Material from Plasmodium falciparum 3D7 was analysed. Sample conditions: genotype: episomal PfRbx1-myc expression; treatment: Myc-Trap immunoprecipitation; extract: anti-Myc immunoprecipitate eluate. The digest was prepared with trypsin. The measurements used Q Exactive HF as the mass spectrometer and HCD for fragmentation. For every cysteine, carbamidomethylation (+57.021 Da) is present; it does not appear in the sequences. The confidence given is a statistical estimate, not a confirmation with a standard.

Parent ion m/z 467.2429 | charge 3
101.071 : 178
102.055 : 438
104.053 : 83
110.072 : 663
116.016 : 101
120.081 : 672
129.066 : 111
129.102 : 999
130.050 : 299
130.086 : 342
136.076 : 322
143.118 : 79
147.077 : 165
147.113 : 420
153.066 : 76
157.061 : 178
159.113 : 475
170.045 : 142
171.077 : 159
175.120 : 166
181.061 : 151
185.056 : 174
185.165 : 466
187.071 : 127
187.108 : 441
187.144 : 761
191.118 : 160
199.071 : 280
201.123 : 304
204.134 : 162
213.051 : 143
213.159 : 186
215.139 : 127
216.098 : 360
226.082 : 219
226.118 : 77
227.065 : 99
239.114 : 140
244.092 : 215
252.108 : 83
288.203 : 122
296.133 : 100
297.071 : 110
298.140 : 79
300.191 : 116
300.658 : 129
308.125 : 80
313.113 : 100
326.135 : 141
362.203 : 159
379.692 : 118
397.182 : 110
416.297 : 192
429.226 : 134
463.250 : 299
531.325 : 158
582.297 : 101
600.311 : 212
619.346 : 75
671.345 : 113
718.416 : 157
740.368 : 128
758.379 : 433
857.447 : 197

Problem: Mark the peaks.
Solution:
147.113: y1
204.134: y2
362.203: y4
463.250: y5
600.311: y6
300.658: y6++
671.345: y7
758.379: y8
379.692: y8++
857.447: y9
429.226: y9++
244.092: b2
129.102: y1-H2O
130.086: y1-NH3
187.108: y2-NH3
582.297: y6-H2O
740.368: y8-H2O
226.082: b2-H2O
227.065: b2-NH3
313.113: b3-H2O
216.098: a2
296.133: internal-SAH
300.191: internal-SVL
397.182: internal-SAHT
102.055: imm E
110.072: imm H

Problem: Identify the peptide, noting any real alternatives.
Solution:
1. NESVLVSAHTSAGK: 0.99

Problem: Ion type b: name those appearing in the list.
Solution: b2.

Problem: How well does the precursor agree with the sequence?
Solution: Against the calculated m/z of 467.2440, the error is -2.5 ppm.

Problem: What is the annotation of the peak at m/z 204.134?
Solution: The ion y2 accounts for m/z 204.134: the last 2 residues (GK), charge 1+.